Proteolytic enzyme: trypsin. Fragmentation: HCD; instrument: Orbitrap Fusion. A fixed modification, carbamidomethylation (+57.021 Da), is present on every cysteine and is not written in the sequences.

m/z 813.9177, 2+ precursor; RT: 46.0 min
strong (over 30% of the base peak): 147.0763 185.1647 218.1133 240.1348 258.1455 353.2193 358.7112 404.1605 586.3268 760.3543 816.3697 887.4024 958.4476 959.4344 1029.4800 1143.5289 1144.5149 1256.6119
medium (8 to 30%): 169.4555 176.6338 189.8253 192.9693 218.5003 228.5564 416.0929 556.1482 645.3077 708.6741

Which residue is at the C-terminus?
M, methionine.

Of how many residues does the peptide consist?
Its length is 17 residues.

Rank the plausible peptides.
AVSLLNAAAGNGIAHTM[+15.9949]
Reliability: 0.85
Competing matches: AVSLLNAAAGNGIAH[+15.9949]TM 0.15
The site of the modification is ambiguous.

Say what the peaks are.
y3 +HTM[+15.9949] 404.1605; y6 +GIA 645.3077; y8 +GN 816.3697; y9 +A 887.4024; y10 +A 958.4476; y11 +A 1029.4800; y12 +N 1143.5289; y13 +L 1256.6119; b3 +AVS 258.1455; b3-H2O 240.1348; b4-H2O 353.2193